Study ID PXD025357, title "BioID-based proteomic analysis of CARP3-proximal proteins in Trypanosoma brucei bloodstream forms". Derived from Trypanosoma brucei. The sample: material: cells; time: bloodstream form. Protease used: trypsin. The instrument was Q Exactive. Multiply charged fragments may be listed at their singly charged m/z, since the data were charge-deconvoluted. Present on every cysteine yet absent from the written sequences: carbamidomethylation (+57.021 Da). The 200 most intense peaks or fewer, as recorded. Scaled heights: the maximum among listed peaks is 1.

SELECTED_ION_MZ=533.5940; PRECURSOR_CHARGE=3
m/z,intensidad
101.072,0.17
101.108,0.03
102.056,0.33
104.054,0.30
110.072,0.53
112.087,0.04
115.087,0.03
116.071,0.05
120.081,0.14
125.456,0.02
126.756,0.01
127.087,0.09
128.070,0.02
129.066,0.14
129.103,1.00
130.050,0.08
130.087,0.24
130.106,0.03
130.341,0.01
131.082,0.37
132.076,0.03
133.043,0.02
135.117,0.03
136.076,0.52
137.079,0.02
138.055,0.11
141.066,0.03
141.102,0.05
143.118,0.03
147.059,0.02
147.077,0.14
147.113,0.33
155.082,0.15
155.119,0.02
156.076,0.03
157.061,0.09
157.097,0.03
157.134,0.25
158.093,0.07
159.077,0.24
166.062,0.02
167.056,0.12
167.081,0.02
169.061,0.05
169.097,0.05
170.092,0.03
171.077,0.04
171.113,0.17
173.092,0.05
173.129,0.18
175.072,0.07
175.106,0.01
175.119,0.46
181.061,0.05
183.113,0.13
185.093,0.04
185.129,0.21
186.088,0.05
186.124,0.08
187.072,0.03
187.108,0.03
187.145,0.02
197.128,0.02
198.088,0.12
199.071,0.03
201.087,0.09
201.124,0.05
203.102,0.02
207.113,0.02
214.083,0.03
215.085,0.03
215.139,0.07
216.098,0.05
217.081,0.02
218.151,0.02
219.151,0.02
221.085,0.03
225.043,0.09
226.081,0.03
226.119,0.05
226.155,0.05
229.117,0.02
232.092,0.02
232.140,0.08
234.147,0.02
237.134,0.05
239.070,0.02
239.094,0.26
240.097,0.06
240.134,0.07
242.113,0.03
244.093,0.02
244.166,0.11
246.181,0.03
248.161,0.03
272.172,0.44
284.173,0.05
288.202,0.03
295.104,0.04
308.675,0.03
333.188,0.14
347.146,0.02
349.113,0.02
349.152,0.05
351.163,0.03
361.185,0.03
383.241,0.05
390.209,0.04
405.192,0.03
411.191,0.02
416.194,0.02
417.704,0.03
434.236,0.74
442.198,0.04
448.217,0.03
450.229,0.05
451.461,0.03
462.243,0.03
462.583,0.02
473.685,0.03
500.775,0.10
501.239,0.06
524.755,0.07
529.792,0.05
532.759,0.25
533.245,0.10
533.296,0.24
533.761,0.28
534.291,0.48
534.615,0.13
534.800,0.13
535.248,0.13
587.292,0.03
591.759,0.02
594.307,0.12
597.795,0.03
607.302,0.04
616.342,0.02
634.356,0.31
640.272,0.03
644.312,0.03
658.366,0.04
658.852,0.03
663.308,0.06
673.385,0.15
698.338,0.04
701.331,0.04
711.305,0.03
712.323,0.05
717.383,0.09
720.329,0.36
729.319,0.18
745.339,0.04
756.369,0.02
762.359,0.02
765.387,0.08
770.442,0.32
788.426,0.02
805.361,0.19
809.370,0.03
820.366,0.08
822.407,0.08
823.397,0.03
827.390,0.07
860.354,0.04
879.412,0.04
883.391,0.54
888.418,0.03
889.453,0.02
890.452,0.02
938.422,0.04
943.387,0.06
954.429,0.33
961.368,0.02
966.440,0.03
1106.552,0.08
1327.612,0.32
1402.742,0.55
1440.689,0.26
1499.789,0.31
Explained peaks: [(101.072, "Q immonium"), (101.108, "K immonium"), (102.056, "E immonium"), (110.072, "H immonium"), (129.103, "y1-H2O"), (130.087, "y1-NH3"), (130.106, "y1-H2O iso1"), (131.082, "a2"), (141.066, "b2-H2O"), (147.113, "y1"), (159.077, "b2"), (244.166, "a3"), (284.173, "y2"), (383.241, "y3"), (405.192, "y7-H2O^2"), (597.795, "y10-H2O^2"), (698.338, "y6"), (756.369, "y13^2"), (809.370, "y7-H2O"), (827.390, "y7"), (938.422, "y8-NH3"), (1327.612, "y11"), (1440.689, "y12")]
Proposed peptide: SAIDEKQEEADVHK
Match probability: 0.99
Competing matches: none found
Modifications: none
Chemical formula: C66H107N19O27
Mass error: +1.1 ppm
Bonds covered: 8 of 13
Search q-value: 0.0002
Protein's organism: Trypanosoma brucei
Precursor neutral mass: 1597.760 Da